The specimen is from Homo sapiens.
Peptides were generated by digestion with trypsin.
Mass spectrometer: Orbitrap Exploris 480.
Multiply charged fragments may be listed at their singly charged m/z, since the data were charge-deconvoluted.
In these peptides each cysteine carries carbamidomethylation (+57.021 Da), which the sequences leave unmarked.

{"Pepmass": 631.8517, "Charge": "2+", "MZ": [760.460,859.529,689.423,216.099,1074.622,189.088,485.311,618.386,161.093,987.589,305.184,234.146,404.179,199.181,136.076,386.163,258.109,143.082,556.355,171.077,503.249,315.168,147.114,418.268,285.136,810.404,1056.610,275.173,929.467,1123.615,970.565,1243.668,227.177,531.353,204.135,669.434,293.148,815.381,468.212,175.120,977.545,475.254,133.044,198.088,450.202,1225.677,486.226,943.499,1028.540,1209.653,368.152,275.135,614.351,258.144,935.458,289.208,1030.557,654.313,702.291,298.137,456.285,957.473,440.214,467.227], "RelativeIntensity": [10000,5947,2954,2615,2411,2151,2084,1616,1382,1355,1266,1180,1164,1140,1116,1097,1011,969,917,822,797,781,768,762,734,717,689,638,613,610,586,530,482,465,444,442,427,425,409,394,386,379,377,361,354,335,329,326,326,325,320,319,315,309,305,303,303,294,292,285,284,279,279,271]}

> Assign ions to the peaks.
y1 +K 147.114; y2 +S 234.146; y3 +A 305.184; y4 +L 418.268; y5 +L 531.353; y6 +S 618.386; y7 +A 689.423; y8 +A 760.460; y9 +V 859.529; y10 +Q 987.589; y11 +S 1074.622; b2 +ST 189.088; b4 +SQ 404.179; b5 +V 503.249; y10-NH3 970.565; y11-H2O 1056.610; b2-H2O 171.077; b3-H2O 258.109; b5-NH3 486.226; a2 161.093; a5 475.254; internal-AA 143.082; internal-SQ-H2O 198.088; internal-LL-CO 199.181; internal-SQ 216.099; internal-LL 227.177; internal-SQV 315.168

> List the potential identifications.
STSQVAASLLASK 99%

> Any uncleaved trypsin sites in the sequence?
None were missed.

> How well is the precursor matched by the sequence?
The theoretical m/z is 631.8512, which gives an error of +0.8 ppm.

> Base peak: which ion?
m/z 760.460 is labelled y8, which refers to the last 8 residues (AASLLASK), charge 1+.

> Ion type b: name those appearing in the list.
b2, b4 and b5.